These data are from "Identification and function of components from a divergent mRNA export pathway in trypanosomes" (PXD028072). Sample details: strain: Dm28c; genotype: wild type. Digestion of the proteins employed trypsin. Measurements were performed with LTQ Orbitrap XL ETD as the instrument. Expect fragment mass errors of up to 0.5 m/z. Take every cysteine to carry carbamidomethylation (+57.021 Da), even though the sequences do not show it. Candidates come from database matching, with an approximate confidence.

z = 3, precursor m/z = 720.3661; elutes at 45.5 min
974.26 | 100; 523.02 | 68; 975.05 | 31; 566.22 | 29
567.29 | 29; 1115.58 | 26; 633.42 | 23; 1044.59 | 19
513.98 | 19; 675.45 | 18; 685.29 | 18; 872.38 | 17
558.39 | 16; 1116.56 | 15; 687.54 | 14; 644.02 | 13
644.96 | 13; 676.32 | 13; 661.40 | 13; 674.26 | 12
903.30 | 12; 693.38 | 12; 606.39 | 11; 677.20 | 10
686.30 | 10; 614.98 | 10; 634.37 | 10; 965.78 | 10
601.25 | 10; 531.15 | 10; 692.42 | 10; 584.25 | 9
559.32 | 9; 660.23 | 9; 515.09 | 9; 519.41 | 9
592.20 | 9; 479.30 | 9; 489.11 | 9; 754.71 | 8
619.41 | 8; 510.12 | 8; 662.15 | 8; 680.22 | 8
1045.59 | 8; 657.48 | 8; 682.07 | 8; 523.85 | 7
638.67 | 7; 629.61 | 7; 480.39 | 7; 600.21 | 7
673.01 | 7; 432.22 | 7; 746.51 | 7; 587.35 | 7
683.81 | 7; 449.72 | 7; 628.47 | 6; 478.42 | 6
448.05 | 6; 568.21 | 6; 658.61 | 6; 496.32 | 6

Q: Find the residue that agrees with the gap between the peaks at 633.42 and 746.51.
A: The spacing of 113.09 matches leucine or isoleucine (L/I), whose residue mass is 113.08.

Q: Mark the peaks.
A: y4 at 519.41; y5 at 633.42; y6 at 746.51; y17(2+) at 974.26; b9-18(2+) or y9-18(2+) at 513.98; y9(2+) or b9(2+) at 523.02; y10(2+) or b10(2+) at 558.39; y9 or b9 at 1044.59; y10 or b10 at 1115.58; y5 M+1 at 634.37

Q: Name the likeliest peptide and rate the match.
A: VLGFNDRLEAPNSINESQR - near certain, 99%

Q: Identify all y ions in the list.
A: y4, y5, y6 and y17.

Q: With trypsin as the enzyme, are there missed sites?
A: 1; cleavage was missed after R7.